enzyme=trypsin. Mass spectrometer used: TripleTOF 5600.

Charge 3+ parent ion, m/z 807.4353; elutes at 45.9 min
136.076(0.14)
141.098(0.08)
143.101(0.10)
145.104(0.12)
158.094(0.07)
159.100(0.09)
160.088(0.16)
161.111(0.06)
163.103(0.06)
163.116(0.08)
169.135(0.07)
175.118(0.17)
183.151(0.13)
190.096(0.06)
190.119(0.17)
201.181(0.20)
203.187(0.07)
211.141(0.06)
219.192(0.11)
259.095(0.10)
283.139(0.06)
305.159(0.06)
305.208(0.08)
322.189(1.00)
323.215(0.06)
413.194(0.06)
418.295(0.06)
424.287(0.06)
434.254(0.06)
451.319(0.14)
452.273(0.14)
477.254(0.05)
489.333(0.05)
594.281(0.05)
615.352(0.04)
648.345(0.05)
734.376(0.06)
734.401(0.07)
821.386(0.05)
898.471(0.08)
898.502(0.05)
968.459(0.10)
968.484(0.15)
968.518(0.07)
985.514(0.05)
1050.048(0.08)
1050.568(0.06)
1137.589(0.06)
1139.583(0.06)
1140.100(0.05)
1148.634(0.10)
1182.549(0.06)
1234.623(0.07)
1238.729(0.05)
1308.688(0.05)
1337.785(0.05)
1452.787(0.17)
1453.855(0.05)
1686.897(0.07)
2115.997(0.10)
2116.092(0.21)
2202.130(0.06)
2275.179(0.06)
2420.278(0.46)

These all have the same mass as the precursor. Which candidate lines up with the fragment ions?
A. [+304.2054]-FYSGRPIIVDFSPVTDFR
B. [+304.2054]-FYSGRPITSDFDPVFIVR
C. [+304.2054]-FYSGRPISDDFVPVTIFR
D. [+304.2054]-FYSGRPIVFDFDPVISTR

Pick A, [+304.2054]-FYSGRPIIVDFSPVTDFR.

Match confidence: firm
Fragment ions: 136.076 is imm. Y; 158.094 is y1-NH3; 175.118 is y1; 305.159 is y2-NH3; 322.189 is y2; 424.287 is a1; 452.273 is b1; 615.352 is b2; 648.345 is y11²⁺; 734.376 is y6; 898.471 is b5-NH3; 968.484 is y8; 1050.048 is b16²⁺; 1238.729 is b8; 1337.785 is b9; 1452.787 is b10; 1686.897 is b12; 2420.278 is prec